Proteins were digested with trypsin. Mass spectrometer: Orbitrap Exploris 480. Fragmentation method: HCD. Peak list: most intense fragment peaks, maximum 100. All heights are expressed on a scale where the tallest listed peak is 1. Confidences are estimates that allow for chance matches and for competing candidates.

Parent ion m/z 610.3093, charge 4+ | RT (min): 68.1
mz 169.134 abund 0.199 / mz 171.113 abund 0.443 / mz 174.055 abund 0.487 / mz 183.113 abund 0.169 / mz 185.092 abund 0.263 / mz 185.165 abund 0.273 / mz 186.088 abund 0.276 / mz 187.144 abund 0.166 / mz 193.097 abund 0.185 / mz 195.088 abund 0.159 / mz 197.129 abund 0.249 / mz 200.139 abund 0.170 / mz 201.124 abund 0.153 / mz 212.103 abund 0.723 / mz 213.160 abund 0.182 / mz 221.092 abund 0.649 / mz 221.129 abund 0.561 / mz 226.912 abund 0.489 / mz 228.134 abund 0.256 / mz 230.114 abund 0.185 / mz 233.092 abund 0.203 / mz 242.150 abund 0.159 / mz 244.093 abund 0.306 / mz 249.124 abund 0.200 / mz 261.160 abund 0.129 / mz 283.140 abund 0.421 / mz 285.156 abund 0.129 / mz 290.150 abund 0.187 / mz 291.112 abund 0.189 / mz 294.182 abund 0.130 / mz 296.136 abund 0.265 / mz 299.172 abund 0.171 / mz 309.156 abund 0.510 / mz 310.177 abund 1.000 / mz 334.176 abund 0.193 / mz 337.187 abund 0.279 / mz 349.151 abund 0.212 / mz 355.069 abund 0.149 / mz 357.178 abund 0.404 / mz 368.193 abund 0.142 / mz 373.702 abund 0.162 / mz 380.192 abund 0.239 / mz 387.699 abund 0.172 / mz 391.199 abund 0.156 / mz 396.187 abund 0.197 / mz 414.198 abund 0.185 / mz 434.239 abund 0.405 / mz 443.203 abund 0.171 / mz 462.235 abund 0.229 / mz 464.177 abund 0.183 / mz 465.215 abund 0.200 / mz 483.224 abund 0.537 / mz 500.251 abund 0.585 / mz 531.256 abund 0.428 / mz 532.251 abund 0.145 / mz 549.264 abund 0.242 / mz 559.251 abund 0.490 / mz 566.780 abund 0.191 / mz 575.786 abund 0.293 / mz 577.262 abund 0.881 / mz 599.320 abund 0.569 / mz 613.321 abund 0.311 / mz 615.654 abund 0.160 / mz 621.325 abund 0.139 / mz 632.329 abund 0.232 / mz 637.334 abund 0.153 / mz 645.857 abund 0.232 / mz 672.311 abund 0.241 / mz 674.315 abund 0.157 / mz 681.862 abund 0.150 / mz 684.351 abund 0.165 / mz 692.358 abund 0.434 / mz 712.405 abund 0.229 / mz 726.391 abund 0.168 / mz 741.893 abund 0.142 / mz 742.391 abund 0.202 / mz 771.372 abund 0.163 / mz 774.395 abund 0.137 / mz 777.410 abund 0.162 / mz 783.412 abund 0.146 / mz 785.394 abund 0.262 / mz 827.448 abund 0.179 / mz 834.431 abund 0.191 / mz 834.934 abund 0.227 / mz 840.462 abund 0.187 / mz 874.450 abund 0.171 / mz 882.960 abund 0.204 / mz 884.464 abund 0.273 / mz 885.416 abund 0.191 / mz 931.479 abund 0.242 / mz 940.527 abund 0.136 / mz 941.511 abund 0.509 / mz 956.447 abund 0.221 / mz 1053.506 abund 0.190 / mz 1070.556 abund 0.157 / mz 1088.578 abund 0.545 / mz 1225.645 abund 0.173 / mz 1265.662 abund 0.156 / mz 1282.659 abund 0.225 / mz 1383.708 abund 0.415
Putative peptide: YGIGADPPNAVTGHFTQIVW(+3.99)YK
Assignment confidence: probable
Modifications: oxidation to kynurenine on W20 | Calculated monoisotopic mass: 2437.2066 Da | Mass error: +0.6 ppm | Share of listed intensity explained: 54% | Residues the ladder does not order: Y1-G2, Y21-K22
Interpreted peaks: 193.097 is a2+; 221.092 is b2+; 228.134 is int GIG; 242.150 is int IGA; 244.093 is int GAD; 283.140 is int PNA; 285.156 is int NAV; 296.136 is int TGH; 299.172 is int GIGA; 309.156 is int PPN; 310.177 is y2+; 334.176 is b3+; 357.178 is int IGAD; 380.192 is int PPNA; 391.199 is b4+; 434.239 is a5+; 443.203 is int TGHF; 462.235 is b5+; 483.224 is y3-NH3+; 500.251 is y3+; 549.264 is a6+; 559.251 is b6-H2O+; 577.262 is b6+; 599.320 is y4+; 613.321 is y9++; 621.325 is y16+++; 674.315 is b7+; 692.358 is y11++; 712.405 is y5+; 741.893 is y12++; 742.391 is y12++ 13C; 771.372 is b8+; 777.410 is y13++; 834.431 is y14++; 834.934 is y14++ 13C; 840.462 is y6+; 874.450 is y15-NH3++; 882.960 is y15++; 885.416 is b9+; 931.479 is y16++; 941.511 is y7+; 956.447 is b10+; 1088.578 is y8+; 1225.645 is y9+; 1282.659 is y10+; 1383.708 is y11+